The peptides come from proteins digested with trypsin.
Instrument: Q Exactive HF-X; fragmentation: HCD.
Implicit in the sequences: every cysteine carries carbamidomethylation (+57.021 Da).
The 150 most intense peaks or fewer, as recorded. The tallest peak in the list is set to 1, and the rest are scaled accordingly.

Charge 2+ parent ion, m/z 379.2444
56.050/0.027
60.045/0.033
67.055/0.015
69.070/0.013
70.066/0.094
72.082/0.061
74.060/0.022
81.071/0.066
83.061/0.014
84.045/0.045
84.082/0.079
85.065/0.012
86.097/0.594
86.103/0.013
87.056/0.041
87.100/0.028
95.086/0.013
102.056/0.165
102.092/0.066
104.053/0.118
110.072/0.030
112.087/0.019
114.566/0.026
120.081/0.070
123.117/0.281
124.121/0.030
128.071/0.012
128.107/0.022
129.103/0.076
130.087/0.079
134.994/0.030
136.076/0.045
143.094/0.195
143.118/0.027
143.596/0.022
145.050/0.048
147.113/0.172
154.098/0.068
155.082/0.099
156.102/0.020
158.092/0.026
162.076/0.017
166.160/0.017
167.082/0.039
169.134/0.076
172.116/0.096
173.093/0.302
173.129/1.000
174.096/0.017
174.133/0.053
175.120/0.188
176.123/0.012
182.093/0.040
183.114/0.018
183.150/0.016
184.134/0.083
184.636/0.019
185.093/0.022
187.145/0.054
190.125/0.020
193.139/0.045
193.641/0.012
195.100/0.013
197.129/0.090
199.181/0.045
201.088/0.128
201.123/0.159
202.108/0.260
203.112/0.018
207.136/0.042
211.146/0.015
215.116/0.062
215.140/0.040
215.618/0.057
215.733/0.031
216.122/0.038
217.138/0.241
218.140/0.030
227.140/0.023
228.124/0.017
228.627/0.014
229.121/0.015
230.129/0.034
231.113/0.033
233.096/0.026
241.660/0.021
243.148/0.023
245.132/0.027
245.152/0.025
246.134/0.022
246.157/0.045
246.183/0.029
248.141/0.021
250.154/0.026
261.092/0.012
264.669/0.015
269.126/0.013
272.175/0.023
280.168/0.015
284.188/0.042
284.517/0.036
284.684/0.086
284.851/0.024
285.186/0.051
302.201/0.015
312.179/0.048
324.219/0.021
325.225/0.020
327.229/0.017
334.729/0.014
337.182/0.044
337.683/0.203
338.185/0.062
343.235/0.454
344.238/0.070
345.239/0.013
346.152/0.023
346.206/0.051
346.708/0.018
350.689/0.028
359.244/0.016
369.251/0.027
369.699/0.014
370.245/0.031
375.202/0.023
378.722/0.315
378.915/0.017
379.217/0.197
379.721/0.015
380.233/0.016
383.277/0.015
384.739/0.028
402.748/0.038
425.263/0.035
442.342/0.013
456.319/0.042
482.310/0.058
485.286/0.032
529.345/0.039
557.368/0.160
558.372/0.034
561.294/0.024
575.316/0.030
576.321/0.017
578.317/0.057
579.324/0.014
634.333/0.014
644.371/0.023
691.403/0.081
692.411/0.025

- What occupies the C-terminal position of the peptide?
  Lysine, written K.

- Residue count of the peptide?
  7 amino acid residues.

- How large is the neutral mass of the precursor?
  The calculation (m/z − 1.00728) × 2 returns 756.474 Da.

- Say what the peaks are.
  m/z 147.113: y1
m/z 246.183: y2
m/z 343.235: y3
m/z 456.319: y4
m/z 557.368: y5
m/z 201.123: b2
m/z 129.103: y1-H2O
m/z 130.087: y1-NH3
m/z 325.225: y3-H2O
m/z 183.114: b2-H2O
m/z 60.045: a1
m/z 173.129: a2
m/z 70.066: P immonium
m/z 72.082: V immonium
m/z 74.060: T immonium
m/z 84.082: K-NH3 immonium
m/z 86.097: L/I immonium
m/z 87.100: L/I immonium iso1
m/z 174.133: a2 iso1
m/z 344.238: y3 iso1
m/z 345.239: y3 iso2
m/z 558.372: y5 iso1

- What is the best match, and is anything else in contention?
  SLTLPVK (98%)

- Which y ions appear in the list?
  y1, y2, y3, y4 and y5.